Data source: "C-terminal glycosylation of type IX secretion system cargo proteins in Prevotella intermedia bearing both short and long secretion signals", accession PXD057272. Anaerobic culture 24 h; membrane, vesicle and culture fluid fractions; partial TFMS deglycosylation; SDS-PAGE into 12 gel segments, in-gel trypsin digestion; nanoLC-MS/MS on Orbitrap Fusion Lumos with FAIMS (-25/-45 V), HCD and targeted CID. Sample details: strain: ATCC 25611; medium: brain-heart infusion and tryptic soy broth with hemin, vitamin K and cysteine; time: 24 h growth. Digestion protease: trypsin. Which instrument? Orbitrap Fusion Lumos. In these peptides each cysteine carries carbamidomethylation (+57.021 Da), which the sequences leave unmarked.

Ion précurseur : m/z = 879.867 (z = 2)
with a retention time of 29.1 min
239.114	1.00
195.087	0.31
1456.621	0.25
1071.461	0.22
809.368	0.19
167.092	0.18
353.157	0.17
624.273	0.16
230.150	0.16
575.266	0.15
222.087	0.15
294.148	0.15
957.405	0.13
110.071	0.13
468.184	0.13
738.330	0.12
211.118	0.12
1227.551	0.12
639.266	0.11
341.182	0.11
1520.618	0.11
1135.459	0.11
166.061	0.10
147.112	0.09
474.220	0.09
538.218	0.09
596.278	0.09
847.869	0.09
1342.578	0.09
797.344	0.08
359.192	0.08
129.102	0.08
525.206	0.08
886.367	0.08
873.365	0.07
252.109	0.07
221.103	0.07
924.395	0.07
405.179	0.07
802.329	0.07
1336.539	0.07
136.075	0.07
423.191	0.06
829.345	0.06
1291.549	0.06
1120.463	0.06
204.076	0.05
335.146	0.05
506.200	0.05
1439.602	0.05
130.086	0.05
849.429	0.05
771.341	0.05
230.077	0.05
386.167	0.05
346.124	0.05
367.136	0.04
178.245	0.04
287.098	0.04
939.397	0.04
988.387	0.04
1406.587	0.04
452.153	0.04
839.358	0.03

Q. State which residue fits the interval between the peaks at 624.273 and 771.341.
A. Between the peaks lies a gap of 147.068, matching phenylalanine (F), for which the residue mass is 147.068.

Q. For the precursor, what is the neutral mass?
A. M = (m/z − 1.00728) × 2 = 1757.719 Da.

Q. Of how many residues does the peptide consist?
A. 15 residues.

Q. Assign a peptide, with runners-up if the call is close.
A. THNDGVFDAYTDEM[Oxidation]K (99%)

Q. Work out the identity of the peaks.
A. {"imm H": 110.071, "y1-H2O": 129.102, "y1-NH3": 130.086, "imm Y": 136.075, "y1": 147.112, "a2": 211.118, "b2-H2O": 221.103, "int(ND)": 230.077, "y2-CH4SO": 230.150, "b2": 239.114, "int(HN)": 252.109, "int(NDG)": 287.098, "y2": 294.148, "b3-H2O": 335.146, "int(TDE)": 346.124, "b3": 353.157, "y3-CH4SO": 359.192, "int(HND)": 367.136, "int(NDGV)": 386.167, "y3-H2O": 405.179, "y3": 423.191, "b4": 468.184, "y4-CH4SO": 474.220, "b5": 525.206, "y4": 538.218, "y5-CH4SO": 575.266, "a6": 596.278, "b6": 624.273, "y5": 639.266, "y6-CH4SO": 738.330, "b7": 771.341, "y14-CH4SO^2": 797.344, "y6": 802.329, "y7-CH4SO": 809.368, "y14^2": 829.345, "precursor-CH4SO^2": 847.869, "y7": 873.365, "b8": 886.367, "y8-CH4SO": 924.395, "b9-H2O": 939.397, "b9": 957.405, "y8": 988.387, "y9-CH4SO": 1071.461, "b10": 1120.463, "y9": 1135.459, "y11-CH4SO": 1227.551, "y11": 1291.549, "b12": 1336.539, "y12-CH4SO": 1342.578, "y12": 1406.587, "y13-CH4SO": 1456.621, "y13": 1520.618}

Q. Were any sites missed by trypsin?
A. None.